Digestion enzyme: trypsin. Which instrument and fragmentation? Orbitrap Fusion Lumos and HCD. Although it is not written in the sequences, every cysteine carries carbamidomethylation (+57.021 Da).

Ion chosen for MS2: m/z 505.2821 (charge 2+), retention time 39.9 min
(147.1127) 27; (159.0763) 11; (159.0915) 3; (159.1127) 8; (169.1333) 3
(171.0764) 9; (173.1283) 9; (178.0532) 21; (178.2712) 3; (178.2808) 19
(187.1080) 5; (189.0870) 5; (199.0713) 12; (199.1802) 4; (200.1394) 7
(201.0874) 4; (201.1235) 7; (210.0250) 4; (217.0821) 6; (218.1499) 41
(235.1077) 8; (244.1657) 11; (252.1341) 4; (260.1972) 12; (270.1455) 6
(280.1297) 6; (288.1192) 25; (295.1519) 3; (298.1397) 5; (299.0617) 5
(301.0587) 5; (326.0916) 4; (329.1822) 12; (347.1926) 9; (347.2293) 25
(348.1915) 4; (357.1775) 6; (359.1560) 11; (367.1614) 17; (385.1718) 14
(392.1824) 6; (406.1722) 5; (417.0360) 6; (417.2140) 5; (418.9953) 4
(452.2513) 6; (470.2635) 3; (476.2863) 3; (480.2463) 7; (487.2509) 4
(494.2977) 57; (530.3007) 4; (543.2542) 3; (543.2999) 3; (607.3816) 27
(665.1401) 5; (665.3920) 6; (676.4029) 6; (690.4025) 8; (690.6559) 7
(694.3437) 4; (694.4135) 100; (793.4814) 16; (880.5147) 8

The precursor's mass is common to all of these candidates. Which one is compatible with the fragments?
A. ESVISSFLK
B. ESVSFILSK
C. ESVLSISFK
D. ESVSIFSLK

Result: D, ESVSIFSLK.

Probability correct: 99%
Matched peaks: 147.11 is y1; 159.11 is SV-CO internal; 173.13 is SI-CO internal; 187.11 is SV internal; 189.09 is a2; 199.07 is b2-H2O; 201.12 is SI internal; 217.08 is b2; 235.11 is FS internal; 260.20 is y2; 298.14 is b3-H2O; 347.23 is y3; 348.19 is SIF internal; 385.17 is b4-H2O; 476.29 is y4-H2O; 494.30 is y4; 607.38 is y5; 676.40 is y6-H2O; 694.41 is y6; 793.48 is y7; 880.51 is y8